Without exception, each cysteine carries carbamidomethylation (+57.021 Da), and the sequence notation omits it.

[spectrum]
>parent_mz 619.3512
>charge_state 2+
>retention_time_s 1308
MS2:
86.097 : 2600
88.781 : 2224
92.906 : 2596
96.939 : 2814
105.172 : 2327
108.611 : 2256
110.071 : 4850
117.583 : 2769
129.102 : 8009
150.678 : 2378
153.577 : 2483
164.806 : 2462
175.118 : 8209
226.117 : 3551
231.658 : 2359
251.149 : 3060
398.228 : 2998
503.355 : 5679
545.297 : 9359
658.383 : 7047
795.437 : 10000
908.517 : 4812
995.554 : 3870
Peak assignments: 86.097 immonium L/I; 110.071 immonium H; 175.118 y1; 226.117 b2-NH3; 251.149 IH internal; 398.228 y7++; 545.297 y5; 658.383 y6; 795.437 y7; 908.517 y8; 995.554 y9
Proposed peptides:
1) KNSIHIGIAER	very high, 99%
Mods: none
Formula: C53H92N18O16
Share of listed intensity explained: 61%
Bond coverage: 6 of 10
Neutral mass: 1236.688 Da
Residues whose order the peaks leave open: K1-N2, G7-E10

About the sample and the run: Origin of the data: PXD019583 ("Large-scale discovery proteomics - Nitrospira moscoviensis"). The sample was sourced from Nitrospira moscoviensis. Conditions of this sample: run type: fraction series; strain: M-1; genome: NZ_CP011801.1; material: cells; medium: NOB mineral salts medium with nitrite; setting: membrane bioreactor, steady state; extract: soluble protein fraction, high pH reversed-phase fractionated; fraction: high pH fraction 8. Proteolysis was carried out with trypsin. MS instrument: Q Exactive.